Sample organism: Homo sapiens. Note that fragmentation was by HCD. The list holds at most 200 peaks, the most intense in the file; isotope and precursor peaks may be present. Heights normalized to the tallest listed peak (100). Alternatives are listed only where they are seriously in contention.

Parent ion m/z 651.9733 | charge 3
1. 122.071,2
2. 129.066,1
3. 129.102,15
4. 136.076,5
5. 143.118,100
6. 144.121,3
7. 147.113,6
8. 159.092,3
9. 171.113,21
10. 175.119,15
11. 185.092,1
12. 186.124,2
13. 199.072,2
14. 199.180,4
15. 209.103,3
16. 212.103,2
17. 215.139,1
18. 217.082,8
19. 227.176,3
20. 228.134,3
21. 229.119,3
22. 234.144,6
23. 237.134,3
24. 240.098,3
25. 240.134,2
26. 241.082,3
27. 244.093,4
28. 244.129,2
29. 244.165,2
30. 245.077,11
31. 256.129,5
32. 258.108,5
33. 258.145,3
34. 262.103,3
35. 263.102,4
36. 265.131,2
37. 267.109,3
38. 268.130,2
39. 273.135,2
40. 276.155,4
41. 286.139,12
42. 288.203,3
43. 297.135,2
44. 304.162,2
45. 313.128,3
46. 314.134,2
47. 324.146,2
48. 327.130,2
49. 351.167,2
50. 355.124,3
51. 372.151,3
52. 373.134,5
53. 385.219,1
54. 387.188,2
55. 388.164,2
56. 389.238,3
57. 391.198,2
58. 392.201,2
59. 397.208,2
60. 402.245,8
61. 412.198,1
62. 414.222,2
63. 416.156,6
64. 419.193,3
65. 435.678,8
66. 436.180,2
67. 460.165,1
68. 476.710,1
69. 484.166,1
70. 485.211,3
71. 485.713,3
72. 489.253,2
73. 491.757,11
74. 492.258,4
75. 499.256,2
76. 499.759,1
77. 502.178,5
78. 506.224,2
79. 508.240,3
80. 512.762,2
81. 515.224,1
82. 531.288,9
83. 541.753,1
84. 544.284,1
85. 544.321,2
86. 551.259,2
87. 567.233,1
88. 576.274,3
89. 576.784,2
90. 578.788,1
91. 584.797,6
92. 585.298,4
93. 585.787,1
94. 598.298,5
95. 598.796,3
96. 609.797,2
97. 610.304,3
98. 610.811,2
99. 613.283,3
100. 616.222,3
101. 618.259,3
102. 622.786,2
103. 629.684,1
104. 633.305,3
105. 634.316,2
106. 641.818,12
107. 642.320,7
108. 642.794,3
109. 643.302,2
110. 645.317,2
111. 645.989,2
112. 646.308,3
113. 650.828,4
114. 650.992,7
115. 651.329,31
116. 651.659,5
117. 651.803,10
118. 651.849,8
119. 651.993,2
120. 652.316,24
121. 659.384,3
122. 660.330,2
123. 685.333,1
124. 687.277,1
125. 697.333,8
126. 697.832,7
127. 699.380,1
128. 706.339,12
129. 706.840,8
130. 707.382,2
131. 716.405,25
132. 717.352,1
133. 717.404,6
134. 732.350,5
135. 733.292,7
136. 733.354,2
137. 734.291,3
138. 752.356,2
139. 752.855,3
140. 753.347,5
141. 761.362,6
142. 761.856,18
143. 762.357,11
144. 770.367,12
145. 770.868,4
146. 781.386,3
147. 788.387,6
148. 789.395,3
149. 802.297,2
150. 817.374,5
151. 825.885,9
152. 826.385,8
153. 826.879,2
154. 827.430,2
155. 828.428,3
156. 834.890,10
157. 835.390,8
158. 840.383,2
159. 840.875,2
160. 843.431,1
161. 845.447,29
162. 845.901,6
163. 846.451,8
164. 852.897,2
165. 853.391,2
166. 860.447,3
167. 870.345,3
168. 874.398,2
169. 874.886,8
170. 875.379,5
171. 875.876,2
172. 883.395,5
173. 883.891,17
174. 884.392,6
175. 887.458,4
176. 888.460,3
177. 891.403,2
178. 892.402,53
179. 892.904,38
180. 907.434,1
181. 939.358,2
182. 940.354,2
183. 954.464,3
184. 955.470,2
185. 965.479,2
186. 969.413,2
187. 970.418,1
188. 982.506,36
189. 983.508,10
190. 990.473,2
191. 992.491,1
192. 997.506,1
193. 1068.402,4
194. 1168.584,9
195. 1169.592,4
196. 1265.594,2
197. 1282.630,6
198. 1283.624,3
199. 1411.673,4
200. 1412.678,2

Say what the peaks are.
a2 at 143.12, a2+i at 144.12, imm W at 159.09, b2 at 171.11, y1 at 175.12, internal GK at 186.12, internal DE-CO at 217.08, internal NI at 228.13, internal ID at 229.12, internal EQ-H2O at 240.10, internal EN at 244.09, internal DE at 245.08, internal EQ at 258.11, a3 at 258.15, internal HE at 267.11, b3-H2O at 268.13, b3 at 286.14, y2 at 288.20, internal WH at 324.15, internal DEQ-H2O at 355.12, internal QEN at 372.15, internal DEQ at 373.13, y3-NH3 at 385.22, y3 at 402.25, y7-H2O(2+) at 414.22, y8(2+) at 491.76, y8(2+)+i at 492.26, internal DEQE at 502.18, y4 at 531.29, internal ENWH at 567.23, y9(2+) at 584.80, y9(2+)+i at 585.30, y10-NH3(2+) at 633.31, y10(2+) at 641.82, y10(2+)+i at 642.32, y5 at 659.38, y11-H2O(2+) at 697.33, y11-H2O(2+)+i at 697.83, y6-NH3 at 699.38, y11(2+) at 706.34, y11(2+)+i at 706.84, y6 at 716.41, y6+i at 717.40, y12-H2O(2+) at 761.36, y12-NH3(2+) at 761.86, y12-NH3(2+)+i at 762.36, y12(2+) at 770.37, y12(2+)+i at 770.87, y13-H2O(2+) at 825.89, y13-H2O(2+)+i at 826.39, y13-H2O(2+)+2i at 826.88, y7-H2O at 827.43, y7-NH3 at 828.43, y13(2+) at 834.89, y13(2+)+i at 835.39, y7 at 845.45, y7+i at 846.45, y14-H2O(2+) at 883.40, y14-NH3(2+) at 883.89, y14-NH3(2+)+i at 884.39, y14(2+) at 892.40, y14(2+)+i at 892.90, y8-NH3 at 965.48, y8 at 982.51, y8+i at 983.51, y9 at 1168.58, y9+i at 1169.59, y10-NH3 at 1265.59, y10 at 1282.63, y10+i at 1283.62, y11 at 1411.67, y11+i at 1412.68

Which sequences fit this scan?
GIDEQENWHEGKENIR
Probability: 99%
Also possible: nothing close

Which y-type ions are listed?
y1, y2, y3, y4, y5, y6, y7, y8, y9, y10, y11, y12, y13 and y14.